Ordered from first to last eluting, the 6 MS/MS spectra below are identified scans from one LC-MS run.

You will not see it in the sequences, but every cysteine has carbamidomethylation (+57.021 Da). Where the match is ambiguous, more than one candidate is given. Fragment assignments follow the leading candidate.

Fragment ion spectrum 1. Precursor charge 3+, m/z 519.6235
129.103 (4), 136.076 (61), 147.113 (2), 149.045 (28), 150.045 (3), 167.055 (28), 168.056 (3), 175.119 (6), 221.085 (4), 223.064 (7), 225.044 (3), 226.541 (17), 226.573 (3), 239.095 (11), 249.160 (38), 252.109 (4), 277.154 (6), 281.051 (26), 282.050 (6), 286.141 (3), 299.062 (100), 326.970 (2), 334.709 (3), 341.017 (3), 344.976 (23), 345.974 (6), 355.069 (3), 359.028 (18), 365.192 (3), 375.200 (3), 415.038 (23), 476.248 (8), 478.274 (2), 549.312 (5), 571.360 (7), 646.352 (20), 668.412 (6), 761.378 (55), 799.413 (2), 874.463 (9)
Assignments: 175.12 -> y(1)+, 252.11 -> b(2)+, 334.71 -> y(6)++, 365.19 -> b(3)+, 478.27 -> b(4)+, 549.31 -> b(5)+, 571.36 -> y(5)+, 668.41 -> y(6)+
Proposed peptide: NHLLAPENPPSVIR
Estimated confidence: 90%
Source protein: DUF2433 domain-containing protein (FOMPIDRAFT_1131613, S8F289) | Location: 103-116 | Order not shown by the fragments: N1-H2, P6-N8, P10-I13
Likely interfering peptide: YLDGLTAER (2+), giving 277.15 -> b(2)+, 375.20 -> y(3)+, 476.25 -> y(4)+, 646.35 -> y(6)+, 761.38 -> y(7)+, 874.46 -> y(8)+

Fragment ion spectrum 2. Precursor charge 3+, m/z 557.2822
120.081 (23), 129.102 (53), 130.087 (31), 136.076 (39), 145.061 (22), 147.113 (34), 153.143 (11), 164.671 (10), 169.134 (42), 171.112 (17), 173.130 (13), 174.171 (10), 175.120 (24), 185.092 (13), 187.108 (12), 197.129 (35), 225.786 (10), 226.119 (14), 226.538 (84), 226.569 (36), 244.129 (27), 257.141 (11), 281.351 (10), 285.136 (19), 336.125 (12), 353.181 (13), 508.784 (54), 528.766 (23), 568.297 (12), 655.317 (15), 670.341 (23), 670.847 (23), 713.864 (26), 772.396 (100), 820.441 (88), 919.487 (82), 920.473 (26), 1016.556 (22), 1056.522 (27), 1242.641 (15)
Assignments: 120.08 -> immonium F, 145.06 -> b(2)+, 175.12 -> y(1)+, 226.12 -> b(3)-H2O+, 244.13 -> b(3)+, 528.77 -> y(9)++, 670.34 -> y(12)++, 670.85 -> y(12)++ iso1, 713.86 -> y(13)++, 772.40 -> y(7)+, 1056.52 -> y(9)+
Proposed peptide: SGVSPSVHFPNGELSR
Estimated confidence: 90%
Source protein: PUM-HD domain-containing protein (FOMPIDRAFT_1023922, S8FPC6) | Location: 395-410 | Order not shown by the fragments: S1-G2, P5-V7, H8-F9, P10-S15

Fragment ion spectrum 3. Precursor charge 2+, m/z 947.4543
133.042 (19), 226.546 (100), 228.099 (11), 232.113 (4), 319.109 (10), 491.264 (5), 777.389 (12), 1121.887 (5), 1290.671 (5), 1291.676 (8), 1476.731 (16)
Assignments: 133.04 -> immonium C(cam), 319.11 -> b(3)+, 491.26 -> y(4)+, 777.39 -> y(7)+, 1290.67 -> y(12)+, 1291.68 -> y(12)+ iso1, 1476.73 -> y(14)+
Proposed peptide: SACVGETEIGIGQTSAWK
Estimated confidence: 90%
Order not shown by the fragments: S1-C3, G5-E6, T7-I11, G12-T14, S15-K18

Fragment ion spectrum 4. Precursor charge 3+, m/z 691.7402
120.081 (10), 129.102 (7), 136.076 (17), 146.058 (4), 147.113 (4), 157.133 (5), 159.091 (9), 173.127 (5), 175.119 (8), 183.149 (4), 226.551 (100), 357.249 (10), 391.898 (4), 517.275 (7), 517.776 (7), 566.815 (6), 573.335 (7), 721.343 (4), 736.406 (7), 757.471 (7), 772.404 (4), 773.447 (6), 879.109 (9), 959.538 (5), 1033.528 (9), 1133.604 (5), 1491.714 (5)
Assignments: 129.10 -> y(1)-H2O+, 147.11 -> y(1)+, 357.25 -> y(3)+, 517.28 -> b(10)++, 517.78 -> b(10)++ iso1, 566.82 -> b(11)++, 736.41 -> b(7)+, 757.47 -> y(7)+, 1033.53 -> b(10)+
Proposed peptide: SQVRPPAPEAVIATVTVPLK
Estimated confidence: 90%
Source protein: K Homology domain-containing protein (FOMPIDRAFT_1024915, S8FH79) | Location: 1043-1062 | Order not shown by the fragments: S1-A7, P8-A10, I12-A13, T14-V17, P18-L19

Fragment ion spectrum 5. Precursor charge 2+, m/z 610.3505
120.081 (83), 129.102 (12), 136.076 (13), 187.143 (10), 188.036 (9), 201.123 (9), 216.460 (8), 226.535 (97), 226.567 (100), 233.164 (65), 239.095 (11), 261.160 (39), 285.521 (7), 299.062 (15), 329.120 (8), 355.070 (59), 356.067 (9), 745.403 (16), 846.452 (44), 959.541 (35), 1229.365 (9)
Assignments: 120.08 -> immonium F, 129.10 -> y(1)-H2O+, 233.16 -> a(2)+, 261.16 -> b(2)+, 745.40 -> y(6)+, 846.45 -> y(7)+, 959.54 -> y(8)+
Proposed peptide: FLITLNEELK
Estimated confidence: 90%
Order not shown by the fragments: F1-L2, L5-K10

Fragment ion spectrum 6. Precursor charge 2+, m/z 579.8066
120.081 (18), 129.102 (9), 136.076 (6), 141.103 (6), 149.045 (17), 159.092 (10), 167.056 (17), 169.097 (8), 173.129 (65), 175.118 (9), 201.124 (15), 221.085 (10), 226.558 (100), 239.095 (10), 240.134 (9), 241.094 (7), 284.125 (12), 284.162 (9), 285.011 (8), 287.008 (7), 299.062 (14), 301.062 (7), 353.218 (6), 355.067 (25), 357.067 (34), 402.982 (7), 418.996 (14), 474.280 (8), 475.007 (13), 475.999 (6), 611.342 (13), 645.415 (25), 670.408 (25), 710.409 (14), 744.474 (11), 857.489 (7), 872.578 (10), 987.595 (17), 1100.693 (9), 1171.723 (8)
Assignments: 120.08 -> immonium F, 159.09 -> immonium W, 175.12 -> y(1)+, 284.13 -> b(3)-H2O+, 474.28 -> y(3)+, 611.34 -> y(4)+, 710.41 -> y(5)+, 857.49 -> y(6)+
Proposed peptide: [Acetyl]-ASTFVHWLR
Estimated confidence: 90%
Source protein: Mitochondrial pyruvate carrier (FOMPIDRAFT_1034965, S8EJE9) | Location: 2-10 | Order not shown by the fragments: A1-T3, W7-L8

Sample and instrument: The analysed material came from Fomitopsis pinicola. Digestion was done with trypsin. The instrument used was Orbitrap Exploris 480.